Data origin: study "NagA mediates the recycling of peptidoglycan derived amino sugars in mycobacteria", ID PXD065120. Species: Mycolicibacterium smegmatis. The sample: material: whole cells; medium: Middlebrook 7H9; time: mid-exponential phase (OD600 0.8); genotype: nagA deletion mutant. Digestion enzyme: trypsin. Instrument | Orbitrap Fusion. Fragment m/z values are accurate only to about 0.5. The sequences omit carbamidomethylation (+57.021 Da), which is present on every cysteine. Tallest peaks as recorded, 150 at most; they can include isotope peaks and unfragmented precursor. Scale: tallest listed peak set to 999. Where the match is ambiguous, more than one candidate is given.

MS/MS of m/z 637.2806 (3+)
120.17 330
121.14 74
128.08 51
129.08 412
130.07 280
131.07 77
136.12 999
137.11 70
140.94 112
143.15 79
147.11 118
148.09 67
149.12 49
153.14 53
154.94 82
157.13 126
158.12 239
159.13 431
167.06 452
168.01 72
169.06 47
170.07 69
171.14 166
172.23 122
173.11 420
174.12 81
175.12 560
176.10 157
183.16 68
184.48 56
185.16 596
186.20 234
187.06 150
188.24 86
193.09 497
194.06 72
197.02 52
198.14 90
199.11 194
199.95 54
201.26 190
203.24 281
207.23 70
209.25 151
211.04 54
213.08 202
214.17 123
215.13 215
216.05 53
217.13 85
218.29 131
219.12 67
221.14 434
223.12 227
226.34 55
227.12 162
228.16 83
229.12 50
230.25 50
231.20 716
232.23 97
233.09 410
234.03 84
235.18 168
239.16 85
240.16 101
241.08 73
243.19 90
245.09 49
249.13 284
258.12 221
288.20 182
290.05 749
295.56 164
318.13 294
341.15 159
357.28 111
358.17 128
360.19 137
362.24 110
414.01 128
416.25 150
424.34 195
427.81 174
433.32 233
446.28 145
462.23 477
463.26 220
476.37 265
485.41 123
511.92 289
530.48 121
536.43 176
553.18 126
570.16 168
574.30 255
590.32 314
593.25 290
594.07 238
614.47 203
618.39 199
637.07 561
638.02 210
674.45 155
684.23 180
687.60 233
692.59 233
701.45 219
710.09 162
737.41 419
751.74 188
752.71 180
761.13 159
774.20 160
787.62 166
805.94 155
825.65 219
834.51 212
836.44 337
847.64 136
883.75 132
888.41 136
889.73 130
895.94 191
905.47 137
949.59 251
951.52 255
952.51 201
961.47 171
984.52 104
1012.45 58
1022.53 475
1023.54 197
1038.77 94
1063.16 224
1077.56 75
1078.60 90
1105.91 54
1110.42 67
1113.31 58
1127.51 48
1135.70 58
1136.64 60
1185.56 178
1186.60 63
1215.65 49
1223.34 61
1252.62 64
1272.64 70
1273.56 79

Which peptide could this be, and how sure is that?
#1 EMFTESYADVFKGDDR (very strong, 99%)

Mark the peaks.
175.12  y1
290.05  y2
203.24  y3^2+
462.23  y4
590.32  y5
737.41  y6
836.44  y7
951.52  y8
476.37  y8^2+
1022.53  y9
511.92  y9^2+
1185.56  y10
593.25  y10^2+
1272.64  y11
701.45  y12^2+
825.65  y14^2+
888.41  b7
157.13  y1-H2O
158.12  y1-NH3
233.09  a2
120.17  Imm-F
136.12  Imm-Y
1023.54  y9 M+1
1186.60  y10 M+1

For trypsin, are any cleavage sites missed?
The enzyme failed to cut after K12, giving a count of 1.

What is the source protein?
Aconitate hydratase A (acnA, A0QX20), residues 648 to 663.

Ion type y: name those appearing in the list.
y1, y2, y3, y4, y5, y6, y7, y8, y9, y10, y11, y12 and y14.

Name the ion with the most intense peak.
The peak at m/z 136.12 is Imm-Y: the immonium ion of tyrosine.